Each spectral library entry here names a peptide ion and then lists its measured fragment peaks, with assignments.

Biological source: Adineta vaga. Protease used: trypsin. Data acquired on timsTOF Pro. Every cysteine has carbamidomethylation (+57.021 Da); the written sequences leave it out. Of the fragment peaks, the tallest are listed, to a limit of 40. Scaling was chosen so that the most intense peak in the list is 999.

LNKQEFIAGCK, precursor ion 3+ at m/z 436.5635
mz=285.163; h=94,
mz=307.144; h=150; ann=y2,
mz=344.195; h=164,
mz=364.166; h=655; ann=y3,
mz=386.208; h=116; ann=int. KQE,
mz=466.195; h=94,
mz=467.263; h=347; ann=b4-NH3,
mz=484.290; h=97; ann=b4,
mz=500.245; h=359; ann=int. NKQE,
mz=505.277; h=150,
mz=514.259; h=103,
mz=515.261; h=107,
mz=530.321; h=98,
mz=533.276; h=213; ann=int. KQEF,
mz=540.780; h=262; ann=y9++,
mz=548.285; h=999; ann=y5,
mz=567.289; h=205,
mz=579.276; h=238,
mz=596.303; h=145; ann=b5-NH3,
mz=597.794; h=116; ann=y10++,
mz=598.306; h=254,
mz=602.287; h=196,
mz=613.327; h=497; ann=b5,
mz=615.337; h=238,
mz=619.325; h=93,
mz=629.299; h=135,
mz=630.355; h=113,
mz=647.311; h=163,
mz=657.287; h=111,
mz=695.357; h=424; ann=y6,
mz=698.348; h=116,
mz=715.380; h=120,
mz=732.398; h=133,
mz=742.376; h=228,
mz=760.402; h=523; ann=b6,
mz=806.395; h=104; ann=y7-H2O,
mz=824.393; h=168; ann=y7,
mz=935.430; h=206; ann=y8-NH3,
mz=952.462; h=238; ann=y8,
mz=1090.529; h=218
Conf.: high, 99%

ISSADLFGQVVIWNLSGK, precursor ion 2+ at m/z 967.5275
mz=291.167; h=115; ann=y3,
mz=359.193; h=40; ann=b4,
mz=361.135; h=40; ann=int. SSAD,
mz=404.253; h=49; ann=y4,
mz=456.212; h=149; ann=b5-H2O,
mz=474.220; h=218; ann=b5,
mz=516.252; h=40,
mz=518.295; h=243; ann=y5,
mz=542.280; h=55,
mz=559.309; h=139; ann=a6,
mz=569.294; h=76; ann=b6-H2O,
mz=587.305; h=182; ann=b6,
mz=603.279; h=72,
mz=621.287; h=153,
mz=687.343; h=54; ann=y6-NH3,
mz=704.374; h=466; ann=y6,
mz=716.362; h=93; ann=b7-H2O,
mz=734.369; h=206; ann=b7,
mz=791.394; h=53; ann=b8,
mz=806.369; h=60,
mz=817.457; h=357; ann=y7,
mz=916.525; h=380; ann=y8,
mz=919.453; h=118; ann=b9,
mz=969.502; h=63,
mz=1015.593; h=211; ann=y9,
mz=1018.520; h=133; ann=b10,
mz=1099.574; h=57; ann=b11-H2O,
mz=1117.593; h=92; ann=b11,
mz=1143.655; h=117; ann=y10,
mz=1200.673; h=365; ann=y11,
mz=1230.674; h=81; ann=b12,
mz=1347.746; h=135; ann=y12,
mz=1460.808; h=57,
mz=1722.834; h=135,
mz=1733.933; h=63; ann=y16,
mz=1820.969; h=58; ann=y17,
mz=1915.013; h=194,
mz=1934.036; h=999; ann=precursor,
mz=3877.108; h=67,
mz=3879.119; h=57
Conf.: high, 99%

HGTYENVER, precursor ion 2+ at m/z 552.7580
mz=269.123; h=13,
mz=296.136; h=13; ann=b3,
mz=403.231; h=17; ann=y3,
mz=404.198; h=11,
mz=459.199; h=24; ann=b4,
mz=500.248; h=21; ann=y4-NH3,
mz=517.273; h=71; ann=y4,
mz=570.228; h=14; ann=b5-H2O,
mz=588.243; h=30; ann=b5,
mz=628.304; h=15; ann=y5-H2O,
mz=646.315; h=71; ann=y5,
mz=664.290; h=14,
mz=670.326; h=30,
mz=684.267; h=13,
mz=702.274; h=14,
mz=702.283; h=43; ann=b6,
mz=729.430; h=11,
mz=755.336; h=14,
mz=773.358; h=22; ann=a7,
mz=783.341; h=14; ann=b7-H2O,
mz=792.353; h=11; ann=y6-NH3,
mz=801.354; h=37; ann=b7,
mz=807.384; h=16,
mz=809.380; h=160; ann=y6,
mz=843.467; h=26,
mz=892.416; h=80; ann=y7-H2O,
mz=910.427; h=232; ann=y7,
mz=930.392; h=26; ann=b8,
mz=949.439; h=65; ann=y8-H2O,
mz=967.449; h=631; ann=y8,
mz=974.509; h=29,
mz=1042.473; h=11,
mz=1061.486; h=19,
mz=1068.475; h=31,
mz=1086.500; h=248,
mz=1086.567; h=14,
mz=1103.611; h=32,
mz=1104.509; h=999; ann=precursor,
mz=1104.564; h=40,
mz=2714.741; h=140
Conf.: high, 99%

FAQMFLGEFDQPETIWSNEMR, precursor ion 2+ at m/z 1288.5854
mz=347.170; h=13; ann=b3,
mz=471.255; h=25,
mz=478.212; h=22; ann=b4,
mz=549.249; h=16; ann=y4,
mz=625.278; h=49; ann=b5,
mz=636.279; h=115; ann=y5,
mz=690.311; h=16,
mz=710.370; h=22; ann=a6,
mz=721.332; h=11; ann=b6-NH3,
mz=738.364; h=95; ann=b6,
mz=794.381; h=20,
mz=822.323; h=11,
mz=822.358; h=195; ann=y6,
mz=924.430; h=55; ann=b8,
mz=935.438; h=28; ann=y7,
mz=1036.482; h=30; ann=y8,
mz=1071.496; h=36; ann=b9,
mz=1171.019; h=12; ann=y19-NH3++,
mz=1186.532; h=21; ann=b10,
mz=1217.657; h=14,
mz=1262.581; h=107; ann=y10,
mz=1279.576; h=12; ann=precursor-H2O++,
mz=1280.074; h=39; ann=precursor-NH3++,
mz=1314.575; h=64; ann=b11,
mz=2359.033; h=43,
mz=2560.133; h=89,
mz=2576.153; h=999; ann=precursor,
mz=2578.791; h=11,
mz=2579.270; h=87,
mz=5000.000; h=58
Conf.: high, 99%

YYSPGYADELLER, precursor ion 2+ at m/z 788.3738
mz=299.140; h=161; ann=a2,
mz=327.135; h=88; ann=b2,
mz=377.183; h=26,
mz=414.167; h=93; ann=b3,
mz=417.248; h=26; ann=y3,
mz=459.269; h=40,
mz=530.333; h=45; ann=y4,
mz=629.374; h=24,
mz=659.373; h=79; ann=y5,
mz=731.304; h=23; ann=b6,
mz=774.401; h=135; ann=y6,
mz=811.361; h=50,
mz=845.437; h=216; ann=y7,
mz=924.445; h=36,
mz=939.509; h=26,
mz=1008.499; h=102; ann=y8,
mz=1013.613; h=33,
mz=1026.541; h=36,
mz=1065.521; h=161; ann=y9,
mz=1087.509; h=27,
mz=1140.582; h=49,
mz=1162.576; h=999; ann=y10,
mz=1211.616; h=72,
mz=1227.583; h=22,
mz=1231.598; h=143; ann=y11-H2O,
mz=1249.609; h=586; ann=y11,
mz=1324.702; h=28,
mz=1412.673; h=23; ann=y12,
mz=1539.714; h=26,
mz=1557.720; h=49,
mz=1557.891; h=57,
mz=1574.721; h=158,
mz=1575.905; h=174,
mz=1579.810; h=25,
mz=2364.596; h=32,
mz=2904.929; h=325,
mz=3102.749; h=55,
mz=3935.293; h=54,
mz=4073.516; h=73,
mz=5000.000; h=324
Conf.: high, 99%